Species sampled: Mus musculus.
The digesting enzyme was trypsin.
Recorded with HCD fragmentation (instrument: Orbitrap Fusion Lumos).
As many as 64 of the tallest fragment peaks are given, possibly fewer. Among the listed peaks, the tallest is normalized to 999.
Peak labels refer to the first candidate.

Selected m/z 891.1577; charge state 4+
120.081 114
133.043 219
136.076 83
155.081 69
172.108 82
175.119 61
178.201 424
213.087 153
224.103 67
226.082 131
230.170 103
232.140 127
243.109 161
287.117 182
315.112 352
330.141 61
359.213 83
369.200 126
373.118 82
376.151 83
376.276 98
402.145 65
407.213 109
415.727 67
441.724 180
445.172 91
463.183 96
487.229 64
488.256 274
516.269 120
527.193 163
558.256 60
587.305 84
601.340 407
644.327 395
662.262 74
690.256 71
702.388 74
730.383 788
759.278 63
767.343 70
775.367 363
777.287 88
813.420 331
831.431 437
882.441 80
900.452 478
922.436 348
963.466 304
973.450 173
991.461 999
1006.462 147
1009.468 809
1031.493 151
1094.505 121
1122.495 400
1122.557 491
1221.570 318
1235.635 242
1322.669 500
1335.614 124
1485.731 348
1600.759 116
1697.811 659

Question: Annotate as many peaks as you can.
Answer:
  991.461 b6
  1009.468 y9
  730.383 b4
  1697.811 y15
  1322.669 y12
  1122.557 y10
  831.431 b5
  601.340 b3
  1122.495 b7
  644.327 y6
  775.367 y7
  315.112 int. PGC(+57.02)
  922.436 y8
  1485.731 y13
  813.420 b5-H2O
  1221.570 b8
  963.466 a6
  488.256 b2
  1235.635 y11
  133.043 imm. C(cam)
  973.450 b6-H2O
  527.193 int. PGC(+57.02)PD
  243.109 int. NQ
  213.087 int. PD
  1006.462 y18++
  232.140 y2
  369.200 y3
  1335.614 b9
  1094.505 a7
  516.269 y4
  1600.759 y14
  120.081 imm. F
  230.170 tag ion
  463.183 int. PDYS
  587.305 y5
  136.076 imm. Y
  359.213 b1
  376.151 int. PDY
  373.118 int. C(+57.02)PD
  702.388 a4
  690.256 int. PGC(+57.02)PDY
  155.081 int. PG
  402.145 int. SPGC(+57.02)
  175.119 y1
  330.141 int. NQS

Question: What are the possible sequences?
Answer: (+229.16)-EELETC(+57.02)MVNQSPGC(+57.02)PDYSILSFMGAFHGR
Certainty: 0.99
Could also be: none

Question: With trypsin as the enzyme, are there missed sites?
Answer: There are none.

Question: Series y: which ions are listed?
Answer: y1, y2, y3, y4, y5, y6, y7, y8, y9, y10, y11, y12, y13, y14, y15 and y18.